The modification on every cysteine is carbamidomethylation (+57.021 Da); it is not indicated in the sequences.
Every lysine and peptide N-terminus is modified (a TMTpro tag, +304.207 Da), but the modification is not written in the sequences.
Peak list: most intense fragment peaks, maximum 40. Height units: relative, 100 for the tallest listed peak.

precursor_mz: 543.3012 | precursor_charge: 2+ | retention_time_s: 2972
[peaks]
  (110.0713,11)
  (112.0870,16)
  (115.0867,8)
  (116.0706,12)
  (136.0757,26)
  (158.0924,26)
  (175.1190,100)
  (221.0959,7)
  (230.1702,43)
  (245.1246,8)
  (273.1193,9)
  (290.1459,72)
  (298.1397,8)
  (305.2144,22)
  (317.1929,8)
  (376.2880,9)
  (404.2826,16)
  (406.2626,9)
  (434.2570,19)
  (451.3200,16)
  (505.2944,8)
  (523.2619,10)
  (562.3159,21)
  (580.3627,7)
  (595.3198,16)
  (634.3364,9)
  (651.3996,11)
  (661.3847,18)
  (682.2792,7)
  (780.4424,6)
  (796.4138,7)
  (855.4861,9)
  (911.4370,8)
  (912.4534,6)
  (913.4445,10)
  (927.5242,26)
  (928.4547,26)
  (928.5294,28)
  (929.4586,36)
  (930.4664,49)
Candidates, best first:
- GEAVYSR	strong
Modifications: only the fixed ones
Elemental formula: C41[13C]7H77N11[15N]2O15
Monoisotopic mass: 1084.5838 Da
Intensity explained: 33%
From protein: DNA repair protein complementing XP-C cells (XPC, Q01831)
Taxon: Homo sapiens
Observed mass: 1084.588 Da
Stretches of unproven order: G1-E2, Y5-S6
Fragment matches:
y1+: 175.1190
Y immonium: 136.0757
y1-NH3+: 158.0924
tag ion: 305.2144
b3+: 562.3159
b4+: 661.3847
y5+: 595.3198
R-NH3 immonium: 112.0870
y2-NH3+: 245.1246

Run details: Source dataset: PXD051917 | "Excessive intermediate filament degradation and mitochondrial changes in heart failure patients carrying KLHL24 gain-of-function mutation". The sample was obtained from Homo sapiens. Protein cleavage by trypsin. The fragmentation method was HCD, and the measurements were made on Orbitrap Exploris 480.